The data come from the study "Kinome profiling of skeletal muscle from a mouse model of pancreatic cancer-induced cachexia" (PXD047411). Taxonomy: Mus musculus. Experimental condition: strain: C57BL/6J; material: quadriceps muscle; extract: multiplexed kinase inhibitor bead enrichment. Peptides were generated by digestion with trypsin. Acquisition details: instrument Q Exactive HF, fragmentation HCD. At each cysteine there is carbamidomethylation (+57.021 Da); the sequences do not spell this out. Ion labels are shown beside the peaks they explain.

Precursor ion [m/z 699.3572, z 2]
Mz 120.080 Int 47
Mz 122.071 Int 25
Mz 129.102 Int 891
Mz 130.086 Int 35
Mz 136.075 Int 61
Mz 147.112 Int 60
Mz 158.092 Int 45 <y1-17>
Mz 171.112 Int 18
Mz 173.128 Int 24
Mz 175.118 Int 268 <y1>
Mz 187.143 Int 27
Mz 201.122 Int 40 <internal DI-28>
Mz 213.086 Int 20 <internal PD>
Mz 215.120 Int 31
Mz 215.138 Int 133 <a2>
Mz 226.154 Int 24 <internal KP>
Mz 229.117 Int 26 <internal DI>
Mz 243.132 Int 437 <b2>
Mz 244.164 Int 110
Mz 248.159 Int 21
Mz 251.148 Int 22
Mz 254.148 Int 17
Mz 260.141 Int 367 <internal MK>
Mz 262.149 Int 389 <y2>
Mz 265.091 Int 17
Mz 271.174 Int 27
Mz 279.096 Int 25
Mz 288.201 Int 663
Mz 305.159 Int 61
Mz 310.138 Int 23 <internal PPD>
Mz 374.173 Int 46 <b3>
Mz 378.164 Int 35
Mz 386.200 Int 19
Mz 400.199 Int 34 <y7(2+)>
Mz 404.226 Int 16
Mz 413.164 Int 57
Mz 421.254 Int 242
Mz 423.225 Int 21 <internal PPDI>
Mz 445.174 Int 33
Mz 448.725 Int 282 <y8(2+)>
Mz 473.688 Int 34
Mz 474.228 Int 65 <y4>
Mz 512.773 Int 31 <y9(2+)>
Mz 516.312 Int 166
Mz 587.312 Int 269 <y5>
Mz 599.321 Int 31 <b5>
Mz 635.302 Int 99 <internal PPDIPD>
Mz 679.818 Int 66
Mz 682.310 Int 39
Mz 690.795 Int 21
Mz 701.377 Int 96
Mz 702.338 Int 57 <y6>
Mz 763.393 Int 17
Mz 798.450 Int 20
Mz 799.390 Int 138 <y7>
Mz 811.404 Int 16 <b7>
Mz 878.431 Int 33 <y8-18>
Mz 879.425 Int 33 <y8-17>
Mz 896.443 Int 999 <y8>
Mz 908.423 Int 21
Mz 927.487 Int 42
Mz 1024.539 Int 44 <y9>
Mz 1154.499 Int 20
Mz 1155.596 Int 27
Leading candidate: LEMKPPDIPDSR
Match confidence: 99%
PTMs: none
Molecular formula: C60H100N16O20S
Theoretical neutral mass: 1396.7021 Da
Precursor error: -1.6 ppm
Intensity explained: 56%
Protein: Titin (Ttn, A2ASS6)
Location: 9818-9829
Organism: Mus musculus
Measured neutral mass: 1396.700 Da